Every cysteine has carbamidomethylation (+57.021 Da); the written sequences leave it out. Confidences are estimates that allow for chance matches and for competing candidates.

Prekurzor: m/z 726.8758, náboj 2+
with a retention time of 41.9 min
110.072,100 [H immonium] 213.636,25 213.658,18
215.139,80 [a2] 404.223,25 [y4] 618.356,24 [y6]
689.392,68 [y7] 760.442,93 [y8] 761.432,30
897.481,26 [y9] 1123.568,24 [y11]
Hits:
  ELSPEHAATLTAGR (very likely, 90%)
Modifications: none
Molecular formula: C61H101N19O22
Calculated mass: 1451.7369 Da
Mass error: +0.1 ppm
Matched intensity: 86%
Bond coverage: 6 of 13
Order not shown by the fragments: E1-S3, P4-E5, T9-L10, T11-R14

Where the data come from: Species of origin: Microbacterium sp. LEw-1055. Experimental condition: strain: Viu22. Digestion protease: trypsin. The mass spectrometer used for acquisition was Q Exactive HF.